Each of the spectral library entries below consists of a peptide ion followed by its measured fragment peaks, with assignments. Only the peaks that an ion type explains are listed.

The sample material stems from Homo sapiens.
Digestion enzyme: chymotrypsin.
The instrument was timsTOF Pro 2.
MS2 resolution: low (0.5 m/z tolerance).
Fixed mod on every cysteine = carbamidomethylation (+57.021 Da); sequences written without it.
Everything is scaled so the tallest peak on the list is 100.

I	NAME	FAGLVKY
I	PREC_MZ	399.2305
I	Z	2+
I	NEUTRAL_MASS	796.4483
MZ                 RelativeIntensity  ion
219.15             6                  b2
276.17             20                 b3
293.18             9                  y2-17
310.21             82                 y2
361.26             16                 a4
390.26             4                  precursor-18^2+
409.27             30                 y3
410.28             5                  y3 isotope
504.34             4                  y4-18
561.37             4                  y5-18
579.37             93                 y5
580.38             43                 y5 isotope
616.40             3                  b6
650.40             100                y6
651.41             29                 y6 isotope
ID confidence: 0.99